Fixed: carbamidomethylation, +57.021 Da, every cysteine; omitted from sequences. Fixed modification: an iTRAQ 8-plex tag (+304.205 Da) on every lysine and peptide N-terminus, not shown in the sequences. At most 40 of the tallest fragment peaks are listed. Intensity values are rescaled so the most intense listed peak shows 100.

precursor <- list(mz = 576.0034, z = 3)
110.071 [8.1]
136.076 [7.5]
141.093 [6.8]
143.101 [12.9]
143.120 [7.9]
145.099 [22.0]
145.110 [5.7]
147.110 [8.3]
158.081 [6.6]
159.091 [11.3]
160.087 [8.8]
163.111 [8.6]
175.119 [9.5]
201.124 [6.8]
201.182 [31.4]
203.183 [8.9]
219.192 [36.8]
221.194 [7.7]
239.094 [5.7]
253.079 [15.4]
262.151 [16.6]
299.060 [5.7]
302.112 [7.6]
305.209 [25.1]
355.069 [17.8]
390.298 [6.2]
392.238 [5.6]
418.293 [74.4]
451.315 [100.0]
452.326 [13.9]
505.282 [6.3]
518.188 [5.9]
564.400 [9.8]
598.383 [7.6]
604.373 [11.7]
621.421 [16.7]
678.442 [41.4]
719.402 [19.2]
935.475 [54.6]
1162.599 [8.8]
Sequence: IWDTDIGGIK
Posterior probability: 99%
PTMs: only the fixed ones
Molecular formula: C65[13C]14H128N18[15N]2O22
Bond coverage: 8 of 9
From protein: Ribosome biogenesis protein WDR12 homolog (C7M84_003368, A0A3R7N5P3)
Residues: 298-307
Residues whose order the peaks leave open: T4-D5
Peak identities: W immonium 159.09 | int(WD) 302.11 | tag ion 305.21 | a1 390.30 | b1 418.29 | y1 451.32 | int(WDTD) 518.19 | y2 564.40 | b2 604.37 | y3 621.42 | y4 678.44 | b3 719.40 | b5 935.48 | b8 1162.60

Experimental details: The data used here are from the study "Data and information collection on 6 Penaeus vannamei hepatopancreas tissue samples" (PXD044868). Sampled organism(s): Penaeus vannamei. Sample details: material: hepatopancreas; treatment: white spot syndrome virus infection; time: 12 h post infection. The sample was digested using trypsin. The instrument was Q Exactive HF.